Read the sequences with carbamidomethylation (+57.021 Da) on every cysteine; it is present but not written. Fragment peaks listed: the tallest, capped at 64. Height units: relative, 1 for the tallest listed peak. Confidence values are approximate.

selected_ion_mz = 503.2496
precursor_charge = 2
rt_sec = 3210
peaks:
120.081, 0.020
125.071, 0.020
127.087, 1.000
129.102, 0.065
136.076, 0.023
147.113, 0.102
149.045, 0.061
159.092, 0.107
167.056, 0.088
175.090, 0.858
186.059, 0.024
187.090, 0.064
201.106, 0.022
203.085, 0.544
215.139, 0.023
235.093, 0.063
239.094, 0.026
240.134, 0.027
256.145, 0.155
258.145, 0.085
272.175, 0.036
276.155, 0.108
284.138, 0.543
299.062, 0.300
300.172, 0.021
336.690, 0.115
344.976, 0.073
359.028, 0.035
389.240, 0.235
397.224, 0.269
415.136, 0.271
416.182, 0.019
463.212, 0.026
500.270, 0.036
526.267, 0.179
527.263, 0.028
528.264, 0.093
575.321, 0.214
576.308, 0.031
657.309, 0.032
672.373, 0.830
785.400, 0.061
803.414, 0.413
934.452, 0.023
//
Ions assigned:
129.102 y1-18
147.113 y1
159.092 immonium W
175.090 a2
203.085 b2
256.145 internal-PW-28
258.145 y2-18
272.175 internal-WI-28
276.155 y2
284.138 internal-PW
300.172 internal-WI
336.690 y5^2
389.240 y3
397.224 internal-PWI
526.267 internal-PWIE
528.264 internal-MPWI
575.321 y4
672.373 y5
785.400 y6-18
803.414 y6
934.452 y7
Proposed sequence: AMMPWIEK
ID confidence: near certain
Modified residues: none | Elemental formula: C46H72N10O11S2 | Error: +2.3 ppm | Cleavages seen: 7 of 7 | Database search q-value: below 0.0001 | Protein: Ketol-acid reductoisomerase (NADP(+)) (ilvC, Q57CC7) | Species: Brucella abortus | Precursor neutral mass: 1004.485 Da

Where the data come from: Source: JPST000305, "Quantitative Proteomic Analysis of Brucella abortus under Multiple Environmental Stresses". Species sampled: Brucella abortus. Recorded for this sample: strain: 104-M; material: cells. Proteins were cut into peptides with trypsin. The peptides were measured on Q Exactive.